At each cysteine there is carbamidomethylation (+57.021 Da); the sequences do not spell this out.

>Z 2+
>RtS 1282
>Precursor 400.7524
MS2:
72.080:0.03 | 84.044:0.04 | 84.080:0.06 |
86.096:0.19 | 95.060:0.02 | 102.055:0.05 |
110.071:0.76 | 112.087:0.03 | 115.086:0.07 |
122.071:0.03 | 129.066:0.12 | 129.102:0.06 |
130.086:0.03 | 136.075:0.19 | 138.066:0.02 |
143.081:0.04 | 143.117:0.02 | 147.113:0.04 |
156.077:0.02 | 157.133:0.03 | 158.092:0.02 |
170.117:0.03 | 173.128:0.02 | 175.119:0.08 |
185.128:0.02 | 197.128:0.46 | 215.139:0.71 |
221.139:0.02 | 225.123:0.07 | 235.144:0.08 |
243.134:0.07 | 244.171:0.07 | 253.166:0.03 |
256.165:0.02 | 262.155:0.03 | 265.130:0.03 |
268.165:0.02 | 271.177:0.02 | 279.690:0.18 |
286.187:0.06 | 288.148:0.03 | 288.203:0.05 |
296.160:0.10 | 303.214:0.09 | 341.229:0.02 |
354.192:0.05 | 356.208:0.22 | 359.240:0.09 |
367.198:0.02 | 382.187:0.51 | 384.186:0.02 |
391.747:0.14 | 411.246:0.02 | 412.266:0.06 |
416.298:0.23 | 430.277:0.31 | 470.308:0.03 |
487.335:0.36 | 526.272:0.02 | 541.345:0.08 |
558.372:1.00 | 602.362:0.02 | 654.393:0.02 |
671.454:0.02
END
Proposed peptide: EIAALRK
Confidence in the match: low
Next best: ELAALRK - low
These differ only by I and L, which have the same mass.
Fragment matches for the first candidate: 84.044 immonium E-H2O, 84.080 immonium K-NH3, 86.096 immonium L/I, 102.055 a1, 112.087 immonium R-NH3, 115.086 internal AA-CO, 129.102 y1-H2O, 130.086 y1-NH3, 143.081 internal AA, 147.113 y1, 157.133 internal IA-CO, 185.128 internal IA, 215.139 a2, 225.123 b2-H2O, 243.134 b2, 244.171 y4 2+, 256.165 internal IAA, 271.177 y5-NH3 2+, 279.690 y5 2+, 286.187 y2-NH3, 296.160 b3-H2O, 303.214 y2, 341.229 internal ALR, 367.198 b4-H2O, 391.747 precursor-H2O 2+, 412.266 internal AALR, 416.298 y3, 470.308 y4-NH3, 487.335 y4, 541.345 y5-NH3, 558.372 y5, 654.393 b6, 671.454 y6

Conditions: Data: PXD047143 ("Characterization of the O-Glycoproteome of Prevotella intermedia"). The origin of the sample is Prevotella intermedia ATCC 25611 = DSM 20706. Sample conditions: strain: ATCC 25611. The peptides result from digestion with trypsin. The instrument in this experiment was Orbitrap Fusion Lumos.